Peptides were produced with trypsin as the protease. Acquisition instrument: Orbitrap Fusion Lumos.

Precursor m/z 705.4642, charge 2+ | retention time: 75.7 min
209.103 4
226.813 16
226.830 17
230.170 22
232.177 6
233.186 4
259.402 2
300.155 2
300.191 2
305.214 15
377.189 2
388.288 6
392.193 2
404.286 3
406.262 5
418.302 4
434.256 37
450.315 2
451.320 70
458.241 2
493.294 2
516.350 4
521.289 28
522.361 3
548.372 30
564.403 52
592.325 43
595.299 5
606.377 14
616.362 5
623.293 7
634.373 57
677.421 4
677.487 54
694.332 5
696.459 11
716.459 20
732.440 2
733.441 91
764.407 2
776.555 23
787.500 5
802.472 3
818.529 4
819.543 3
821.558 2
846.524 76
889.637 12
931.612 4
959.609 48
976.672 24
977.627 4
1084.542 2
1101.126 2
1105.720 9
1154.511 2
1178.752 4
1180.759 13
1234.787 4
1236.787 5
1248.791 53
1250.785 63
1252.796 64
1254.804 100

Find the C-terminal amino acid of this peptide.
It is lysine (K).

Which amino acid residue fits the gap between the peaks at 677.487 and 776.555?
Observed 99.068, residue mass 99.068, matched to valine (V).

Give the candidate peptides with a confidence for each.
  [+304.2071]-ESLVLLK[+304.2071] (prob. 0.99)

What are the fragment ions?
ion	m/z
y1 +K[+304.2071]	451.320
y2 +L	564.403
y3 +L	677.487
y4 +V	776.555
y5 +L	889.637
y6 +S	976.672
b1 +[+304.2071]-E	434.256
b2 +S	521.289
b3 +L	634.373
b4 +V	733.441
b5 +L	846.524
b6 +L	959.609
b3-H2O	616.362
a1	406.262
a2	493.294
a3	606.377
a5	818.529
a6	931.612
parent-H2O++	696.459
SLV internal	300.191
whole tag	305.214

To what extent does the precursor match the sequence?
Expected m/z 705.4648; deviation -0.9 ppm.

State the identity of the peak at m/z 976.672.
At m/z 976.672: y6, corresponding to the last 6 residues (SLVLLK), charge 1+.

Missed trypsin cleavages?
No missed sites.

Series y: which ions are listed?
y1, y2, y3, y4, y5 and y6.